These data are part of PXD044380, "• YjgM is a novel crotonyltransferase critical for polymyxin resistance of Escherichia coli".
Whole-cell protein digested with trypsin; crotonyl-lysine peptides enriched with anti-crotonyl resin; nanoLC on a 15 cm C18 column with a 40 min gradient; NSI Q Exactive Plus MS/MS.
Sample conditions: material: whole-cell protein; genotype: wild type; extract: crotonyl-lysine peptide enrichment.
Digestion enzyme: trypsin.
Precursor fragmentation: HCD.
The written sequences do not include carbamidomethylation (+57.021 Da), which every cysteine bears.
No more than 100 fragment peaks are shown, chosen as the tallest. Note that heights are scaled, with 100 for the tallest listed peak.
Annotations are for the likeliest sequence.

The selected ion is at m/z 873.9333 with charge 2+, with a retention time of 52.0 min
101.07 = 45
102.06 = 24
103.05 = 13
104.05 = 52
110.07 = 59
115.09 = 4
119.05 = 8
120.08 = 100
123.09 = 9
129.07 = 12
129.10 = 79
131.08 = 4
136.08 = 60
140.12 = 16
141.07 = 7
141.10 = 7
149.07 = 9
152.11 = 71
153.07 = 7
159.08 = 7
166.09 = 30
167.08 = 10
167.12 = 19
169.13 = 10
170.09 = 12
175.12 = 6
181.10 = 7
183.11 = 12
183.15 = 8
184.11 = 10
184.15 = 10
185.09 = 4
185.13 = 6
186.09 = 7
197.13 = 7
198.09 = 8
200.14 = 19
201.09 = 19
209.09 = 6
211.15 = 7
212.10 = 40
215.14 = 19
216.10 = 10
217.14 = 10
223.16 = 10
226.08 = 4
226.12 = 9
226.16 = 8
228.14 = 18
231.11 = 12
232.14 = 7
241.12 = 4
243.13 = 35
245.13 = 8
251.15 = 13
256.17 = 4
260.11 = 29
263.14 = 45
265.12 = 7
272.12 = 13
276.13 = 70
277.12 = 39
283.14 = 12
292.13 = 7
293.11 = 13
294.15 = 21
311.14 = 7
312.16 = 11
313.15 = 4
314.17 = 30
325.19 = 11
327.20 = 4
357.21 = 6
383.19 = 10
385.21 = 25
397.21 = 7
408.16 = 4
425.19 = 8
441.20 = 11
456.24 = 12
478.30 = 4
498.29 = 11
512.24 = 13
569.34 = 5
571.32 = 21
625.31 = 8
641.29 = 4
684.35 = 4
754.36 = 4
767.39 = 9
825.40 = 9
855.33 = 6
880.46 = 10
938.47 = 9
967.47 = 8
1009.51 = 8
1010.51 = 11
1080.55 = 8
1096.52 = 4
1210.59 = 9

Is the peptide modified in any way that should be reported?
The answer is yes: crotonylation on K8.

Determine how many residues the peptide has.
15 residues.

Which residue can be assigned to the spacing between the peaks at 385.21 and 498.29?
Delta = 113.08; match: leucine or isoleucine (L/I) (residue mass 113.08).

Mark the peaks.
y1: 166.09
y2: 294.15
y3: 425.19
b2: 243.13
b3: 314.17
b4: 385.21
b5: 498.29
b6: 569.34
b7: 684.35
b8: 880.46
b9: 1009.51
b10: 1080.55
y2-18: 276.13
y2-17: 277.12
y3-17: 408.16
a2: 215.14
a4: 357.21
AAL internal: 256.17
EAA internal: 272.12
AALA internal: 327.20
ADK(cr) internal: 383.19
K(cr)EA internal: 397.21
DK(cr)E internal: 441.20
ADK(cr)E internal: 512.24
Imm-Q: 101.07
Imm-E: 102.06
Imm-M: 104.05
Imm-F: 120.08

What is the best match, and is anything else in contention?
{"IEAALADK(cr)EAELMQF": "99%"}

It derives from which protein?
Ribosome-recycling factor (frr, P0A807), residues 171 to 185.